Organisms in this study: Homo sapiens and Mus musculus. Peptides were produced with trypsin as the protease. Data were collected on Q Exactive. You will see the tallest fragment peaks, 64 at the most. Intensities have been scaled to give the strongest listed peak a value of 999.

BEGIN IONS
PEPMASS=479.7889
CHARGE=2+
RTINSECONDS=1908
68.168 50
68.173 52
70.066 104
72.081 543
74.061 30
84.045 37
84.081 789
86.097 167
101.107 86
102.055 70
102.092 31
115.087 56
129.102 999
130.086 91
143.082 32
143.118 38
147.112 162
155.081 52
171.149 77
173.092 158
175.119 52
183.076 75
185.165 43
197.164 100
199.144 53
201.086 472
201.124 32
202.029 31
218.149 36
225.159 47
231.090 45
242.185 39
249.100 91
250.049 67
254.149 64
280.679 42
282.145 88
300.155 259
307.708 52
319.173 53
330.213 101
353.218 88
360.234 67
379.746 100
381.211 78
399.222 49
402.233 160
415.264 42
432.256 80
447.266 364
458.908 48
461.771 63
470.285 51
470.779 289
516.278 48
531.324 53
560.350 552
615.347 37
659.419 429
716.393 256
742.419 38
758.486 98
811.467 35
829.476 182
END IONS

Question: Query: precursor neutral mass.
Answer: A neutral mass of 957.563 Da follows from (m/z − 1.00728) × 2.

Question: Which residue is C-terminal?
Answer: It is lysine (K).

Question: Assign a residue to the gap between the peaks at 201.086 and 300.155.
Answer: The match is valine (V): gap 99.069, residue mass 99.068.

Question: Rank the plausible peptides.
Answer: EAVVISGRK 0.99

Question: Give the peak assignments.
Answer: y1+ (147.112) | y3+ (360.234) | y4+ (447.266) | y5+ (560.350) | y5++ (280.679) | y6+ (659.419) | y6++ (330.213) | y7+ (758.486) | y7++ (379.746) | y8++ (415.264) | b2+ (201.086) | b3+ (300.155) | b4+ (399.222) | y1-H2O+ (129.102) | y1-NH3+ (130.086) | b2-H2O+ (183.076) | b3-H2O+ (282.145) | b4-H2O+ (381.211) | a1+ (102.055) | a2+ (173.092) | parent-H2O++ (470.779) | int. VV-CO (171.149) | int. VV (199.144) | int. IS (201.124) | imm. V (72.081) | imm. E-H2O (84.045) | imm. K-NH3 (84.081) | imm. L/I (86.097) | imm. K (101.107)

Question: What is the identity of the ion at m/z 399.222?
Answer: Ion b4+ is the peak at m/z 399.222: the first 4 residues (EAVV), charge 1+.

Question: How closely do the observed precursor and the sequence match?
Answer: That is an error of +2.6 ppm, since the calculated m/z is 479.7876.

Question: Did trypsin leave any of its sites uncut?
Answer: The peptide has 1, after R8.